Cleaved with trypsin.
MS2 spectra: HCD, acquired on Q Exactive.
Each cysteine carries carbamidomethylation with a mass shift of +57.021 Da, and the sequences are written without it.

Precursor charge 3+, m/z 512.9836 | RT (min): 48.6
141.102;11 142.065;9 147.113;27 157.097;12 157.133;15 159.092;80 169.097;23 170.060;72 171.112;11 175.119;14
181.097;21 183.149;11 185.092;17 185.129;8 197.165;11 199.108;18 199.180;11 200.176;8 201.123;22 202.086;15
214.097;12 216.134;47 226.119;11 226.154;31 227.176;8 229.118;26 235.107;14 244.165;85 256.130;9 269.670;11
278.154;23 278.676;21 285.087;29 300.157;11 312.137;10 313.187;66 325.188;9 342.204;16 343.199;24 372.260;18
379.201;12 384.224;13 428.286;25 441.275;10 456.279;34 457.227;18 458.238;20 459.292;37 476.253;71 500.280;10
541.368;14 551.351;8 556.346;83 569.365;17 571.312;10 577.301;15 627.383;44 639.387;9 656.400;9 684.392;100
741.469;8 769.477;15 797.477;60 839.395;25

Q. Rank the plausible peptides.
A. KVDIIDLLAPSKPK (confident, 99%)

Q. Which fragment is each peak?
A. 147.113 y1; 200.176 a2; 226.154 y2-H2O; 244.165 y2; 256.130 int. APS; 269.670 y5-H2O^2; 278.676 y5^2; 313.187 int. PSK; 325.188 b3-H2O; 342.204 int. DII; 343.199 b3; 372.260 y3; 384.224 int. APSK; 428.286 a4; 456.279 b4; 457.227 int. DIID; 459.292 y4; 541.368 a5; 551.351 b5-H2O; 556.346 y5; 569.365 b5; 627.383 y6; 656.400 a6; 684.392 b6; 769.477 a7; 797.477 b7

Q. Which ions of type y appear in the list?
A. y1, y2, y3, y4, y5 and y6.